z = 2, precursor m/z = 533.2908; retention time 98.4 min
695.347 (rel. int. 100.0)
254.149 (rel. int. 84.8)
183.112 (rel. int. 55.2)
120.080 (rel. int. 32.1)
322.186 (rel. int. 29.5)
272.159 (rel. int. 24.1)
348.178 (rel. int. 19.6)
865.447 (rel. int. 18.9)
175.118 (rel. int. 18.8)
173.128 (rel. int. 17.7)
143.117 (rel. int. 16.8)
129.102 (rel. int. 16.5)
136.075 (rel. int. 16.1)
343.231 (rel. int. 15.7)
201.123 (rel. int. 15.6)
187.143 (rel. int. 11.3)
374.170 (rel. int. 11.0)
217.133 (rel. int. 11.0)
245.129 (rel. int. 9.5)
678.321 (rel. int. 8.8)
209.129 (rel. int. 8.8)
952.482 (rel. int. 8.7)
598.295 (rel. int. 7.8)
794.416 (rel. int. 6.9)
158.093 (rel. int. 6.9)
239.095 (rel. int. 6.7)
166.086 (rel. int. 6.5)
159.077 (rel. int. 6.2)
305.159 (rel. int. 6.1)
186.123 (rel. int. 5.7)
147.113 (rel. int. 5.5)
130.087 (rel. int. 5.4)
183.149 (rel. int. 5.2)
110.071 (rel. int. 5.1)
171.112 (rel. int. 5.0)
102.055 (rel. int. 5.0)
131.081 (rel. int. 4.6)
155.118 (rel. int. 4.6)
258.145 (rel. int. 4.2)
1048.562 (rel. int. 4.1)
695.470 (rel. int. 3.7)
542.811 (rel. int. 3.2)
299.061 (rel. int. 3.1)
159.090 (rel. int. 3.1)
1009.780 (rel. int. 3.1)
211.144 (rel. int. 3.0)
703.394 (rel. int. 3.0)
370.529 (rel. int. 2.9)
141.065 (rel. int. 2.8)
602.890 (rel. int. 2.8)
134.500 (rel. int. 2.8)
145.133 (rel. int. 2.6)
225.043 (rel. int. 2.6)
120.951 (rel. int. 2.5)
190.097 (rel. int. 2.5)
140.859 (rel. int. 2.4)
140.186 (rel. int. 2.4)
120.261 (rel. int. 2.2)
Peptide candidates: {"LSAVPFEFR": "very high"}
Mass error: +1.5 ppm; Explained intensity: 77%; Neutral mass: 1064.567 Da
Fragment assignments:
immonium E: 102.055
immonium F: 120.080
internal SA-CO: 131.081
internal SA-H2O: 141.065
internal AV-CO: 143.117
y(1)-NH3: 158.093
internal SA: 159.077
internal AV: 171.112
a(2): 173.128
y(1): 175.118
b(2)-H2O: 183.112
b(2): 201.123
internal PF-CO: 217.133
internal PF: 245.129
b(3)-H2O: 254.149
internal SAV: 258.145
b(3): 272.159
y(2)-NH3: 305.159
y(2): 322.186
y(5)²⁺: 348.178
internal PFE: 374.170
y(4): 598.295
y(5)-NH3: 678.321
y(5): 695.347
y(6): 794.416
y(7): 865.447
y(8): 952.482

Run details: Proteins were proteolysed with trypsin. Tandem mass spectra were obtained on Q Exactive by means of HCD fragmentation.